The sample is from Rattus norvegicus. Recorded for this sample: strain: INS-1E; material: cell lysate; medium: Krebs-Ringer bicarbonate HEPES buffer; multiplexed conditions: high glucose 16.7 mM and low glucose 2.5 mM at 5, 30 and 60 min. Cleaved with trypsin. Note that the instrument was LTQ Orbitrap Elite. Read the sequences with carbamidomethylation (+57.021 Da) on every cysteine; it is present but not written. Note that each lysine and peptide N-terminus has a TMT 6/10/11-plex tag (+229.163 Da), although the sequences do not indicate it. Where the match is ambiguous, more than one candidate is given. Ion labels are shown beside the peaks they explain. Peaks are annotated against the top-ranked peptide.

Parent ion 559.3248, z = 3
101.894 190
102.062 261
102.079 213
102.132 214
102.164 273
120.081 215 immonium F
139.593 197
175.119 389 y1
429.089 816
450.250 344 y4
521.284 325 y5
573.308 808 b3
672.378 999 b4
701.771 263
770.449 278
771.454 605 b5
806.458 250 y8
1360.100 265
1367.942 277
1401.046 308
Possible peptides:
  DLDVVVVSVAGAFR: 99%
Chemical formula: C73[13C]4H127N18[15N]O22
Monoisotopic mass: 1674.9508 Da
Bond coverage: 7 of 13
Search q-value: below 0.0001
Order not fixed by the main ion series: D1-D3, V7-V9, G11-F13